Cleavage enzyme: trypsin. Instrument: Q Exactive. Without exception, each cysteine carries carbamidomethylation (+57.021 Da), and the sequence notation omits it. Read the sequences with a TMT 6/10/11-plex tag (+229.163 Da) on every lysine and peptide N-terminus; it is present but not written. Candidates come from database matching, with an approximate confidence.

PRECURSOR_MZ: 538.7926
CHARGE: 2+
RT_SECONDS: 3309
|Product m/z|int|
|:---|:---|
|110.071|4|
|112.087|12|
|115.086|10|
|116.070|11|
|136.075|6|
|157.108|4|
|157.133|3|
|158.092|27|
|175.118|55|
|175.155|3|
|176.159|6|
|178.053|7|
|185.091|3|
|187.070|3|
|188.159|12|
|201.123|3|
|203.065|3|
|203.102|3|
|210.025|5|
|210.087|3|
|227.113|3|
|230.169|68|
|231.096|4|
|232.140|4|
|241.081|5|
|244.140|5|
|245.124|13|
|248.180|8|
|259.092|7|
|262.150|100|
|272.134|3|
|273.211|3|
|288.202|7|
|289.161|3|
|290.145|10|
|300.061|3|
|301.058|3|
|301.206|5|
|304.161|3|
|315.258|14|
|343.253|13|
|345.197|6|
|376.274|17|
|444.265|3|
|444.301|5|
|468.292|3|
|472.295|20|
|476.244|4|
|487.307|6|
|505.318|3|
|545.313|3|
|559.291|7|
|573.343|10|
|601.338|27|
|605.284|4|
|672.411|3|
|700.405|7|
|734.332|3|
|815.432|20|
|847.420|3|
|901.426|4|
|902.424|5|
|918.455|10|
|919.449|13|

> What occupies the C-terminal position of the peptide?
Arginine, R.

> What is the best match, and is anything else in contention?
- IEEVDSR | very high, 98%

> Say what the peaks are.
mz,ion
112.09,Imm-R-NH3
157.11,y1-H2O
158.09,y1-NH3
175.12,y1
203.07,int DS
230.17,cleaved tag
231.10,int EE-CO
241.08,int EE-H2O
244.14,y2-H2O
245.12,y2-NH3
259.09,int EE
262.15,y2
315.26,a1
343.25,b1
444.30,a2
472.30,b2
476.24,y4
573.34,a3
601.34,b3
605.28,y5
672.41,a4
700.41,b4
734.33,y6
815.43,b5

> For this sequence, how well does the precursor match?
Referenced to the computed m/z of 538.7929, the error is -0.6 ppm.